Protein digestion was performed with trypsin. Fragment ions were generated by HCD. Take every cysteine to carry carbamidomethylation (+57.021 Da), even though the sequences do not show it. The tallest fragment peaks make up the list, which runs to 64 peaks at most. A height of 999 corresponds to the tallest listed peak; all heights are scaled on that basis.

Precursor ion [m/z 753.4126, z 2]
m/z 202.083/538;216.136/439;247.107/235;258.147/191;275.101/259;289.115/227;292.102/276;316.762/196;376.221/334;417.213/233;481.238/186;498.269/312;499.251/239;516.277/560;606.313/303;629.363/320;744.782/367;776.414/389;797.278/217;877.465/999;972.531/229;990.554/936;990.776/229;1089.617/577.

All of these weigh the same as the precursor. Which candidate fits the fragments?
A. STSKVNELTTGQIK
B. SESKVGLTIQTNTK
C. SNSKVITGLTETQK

C fits best. The matched b and y ions number 0 for A, 0 for B and 11 for C.

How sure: 0.99
Fragment annotation:
m/z 877.465: y8
m/z 990.554: y9
m/z 1089.617: y10
m/z 516.277: b5
m/z 202.083: b2
m/z 216.136: int. SK
m/z 776.414: y7
m/z 376.221: y3
m/z 629.363: b6
m/z 498.269: b5-18
m/z 606.313: y5
m/z 499.251: b5-17
m/z 417.213: b4
m/z 972.531: y9-18
m/z 289.115: b3
m/z 258.147: y2-17